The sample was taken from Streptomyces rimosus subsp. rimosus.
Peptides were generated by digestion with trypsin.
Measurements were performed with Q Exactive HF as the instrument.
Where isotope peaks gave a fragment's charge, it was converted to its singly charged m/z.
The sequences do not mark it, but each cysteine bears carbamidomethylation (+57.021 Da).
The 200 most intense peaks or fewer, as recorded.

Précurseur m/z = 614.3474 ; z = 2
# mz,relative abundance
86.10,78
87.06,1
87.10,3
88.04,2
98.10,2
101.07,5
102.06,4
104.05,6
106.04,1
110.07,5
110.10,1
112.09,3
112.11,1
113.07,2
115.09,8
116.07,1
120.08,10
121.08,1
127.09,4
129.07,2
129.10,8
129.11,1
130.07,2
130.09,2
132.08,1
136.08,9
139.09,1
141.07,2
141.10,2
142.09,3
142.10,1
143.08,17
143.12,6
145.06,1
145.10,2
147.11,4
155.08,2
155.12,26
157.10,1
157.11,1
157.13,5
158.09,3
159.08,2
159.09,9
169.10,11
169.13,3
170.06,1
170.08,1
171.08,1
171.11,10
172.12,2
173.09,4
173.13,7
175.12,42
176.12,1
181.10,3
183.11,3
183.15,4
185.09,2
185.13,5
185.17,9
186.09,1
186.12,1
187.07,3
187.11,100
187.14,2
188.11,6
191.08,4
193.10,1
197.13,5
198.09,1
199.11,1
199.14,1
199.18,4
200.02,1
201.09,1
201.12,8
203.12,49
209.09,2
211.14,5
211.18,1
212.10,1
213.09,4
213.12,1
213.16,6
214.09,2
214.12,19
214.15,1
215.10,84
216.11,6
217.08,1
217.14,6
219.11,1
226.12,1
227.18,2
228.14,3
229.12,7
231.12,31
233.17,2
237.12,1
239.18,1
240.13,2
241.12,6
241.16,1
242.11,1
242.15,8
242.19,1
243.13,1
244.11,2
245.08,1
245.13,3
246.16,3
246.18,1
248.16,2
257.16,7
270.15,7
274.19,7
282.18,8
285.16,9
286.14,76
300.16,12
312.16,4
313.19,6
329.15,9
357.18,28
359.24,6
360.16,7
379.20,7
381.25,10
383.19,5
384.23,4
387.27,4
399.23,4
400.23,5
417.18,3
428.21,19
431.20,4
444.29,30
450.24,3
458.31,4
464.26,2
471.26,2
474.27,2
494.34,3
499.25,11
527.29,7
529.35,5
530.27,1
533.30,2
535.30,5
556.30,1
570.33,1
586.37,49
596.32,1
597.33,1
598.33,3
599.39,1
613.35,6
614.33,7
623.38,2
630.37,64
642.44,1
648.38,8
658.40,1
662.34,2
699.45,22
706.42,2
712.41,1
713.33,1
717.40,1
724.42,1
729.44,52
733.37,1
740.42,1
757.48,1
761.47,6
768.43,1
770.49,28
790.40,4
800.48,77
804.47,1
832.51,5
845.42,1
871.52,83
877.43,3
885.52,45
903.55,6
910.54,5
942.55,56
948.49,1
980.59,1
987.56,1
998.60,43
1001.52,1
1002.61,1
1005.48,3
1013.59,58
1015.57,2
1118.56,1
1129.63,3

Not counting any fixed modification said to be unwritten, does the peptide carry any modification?
Negative.

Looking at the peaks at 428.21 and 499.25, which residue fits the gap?
Spacing 71.04 -> alanine (A), residue mass 71.04.

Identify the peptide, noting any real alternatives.
  DVAAAAVWGLVR (confidence 99%)

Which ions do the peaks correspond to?
86.10 → L/I immonium
87.10 → L/I immonium+i
88.04 → a1
112.09 → R-NH3 immonium
115.09 → AA-CO internal
129.11 → R immonium
143.08 → AA internal
143.12 → VA-CO internal
157.11 → y1-H2O
158.09 → y1-NH3
159.09 → W immonium
171.11 → VA internal
172.12 → VA internal+i
175.12 → y1
176.12 → y1+i
185.17 → LV-CO internal
187.11 → a2
188.11 → a2+i
213.16 → LV internal
214.12 → AAA internal
215.10 → b2
216.11 → b2+i
242.15 → VAA internal
244.11 → WG internal
257.16 → y2-NH3
274.19 → y2
285.16 → AAAA internal
286.14 → b3
313.19 → VAAA internal
357.18 → b4
387.27 → y3
428.21 → b5
444.29 → y4
499.25 → b6
630.37 → y5
712.41 → y6-NH3
729.44 → y6
800.48 → y7
871.52 → y8
942.55 → y9
1013.59 → y10

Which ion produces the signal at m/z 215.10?
Assignment for m/z 215.10: b2, i.e. the first 2 residues (DV), charge 1+.